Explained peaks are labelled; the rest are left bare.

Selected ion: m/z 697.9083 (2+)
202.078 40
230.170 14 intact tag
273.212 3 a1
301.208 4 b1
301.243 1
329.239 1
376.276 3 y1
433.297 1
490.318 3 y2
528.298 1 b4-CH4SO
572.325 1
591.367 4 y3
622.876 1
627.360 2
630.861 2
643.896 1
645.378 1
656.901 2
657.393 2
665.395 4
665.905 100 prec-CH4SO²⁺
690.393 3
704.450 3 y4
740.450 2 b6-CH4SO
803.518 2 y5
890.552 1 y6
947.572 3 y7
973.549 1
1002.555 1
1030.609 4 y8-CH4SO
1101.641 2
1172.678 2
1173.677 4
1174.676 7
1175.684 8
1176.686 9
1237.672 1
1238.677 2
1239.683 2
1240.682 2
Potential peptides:
1. (+229.16)-AM(+15.99)GSVLTNK(+229.16) | 90%
Mods: a TMT 6/10/11-plex tag on the N-terminus, oxidation on M2 and a TMT 6/10/11-plex tag on K9
Molecular formula: C54[13C]8H109N13[15N]2O18S
Calculated mass: 1393.8005 Da
Bonds covered: 8 of 8
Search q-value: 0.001
Residues the ladder does not order: none

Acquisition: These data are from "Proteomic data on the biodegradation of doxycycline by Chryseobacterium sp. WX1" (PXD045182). Species of origin: Chryseobacterium sp. P567. Conditions of this sample: strain: WX1; material: cells; time: 24 h; medium: doxycycline degradation medium. Proteins were cut into peptides with trypsin. Instrument used: Orbitrap Exploris 480. Fragmentation used: HCD.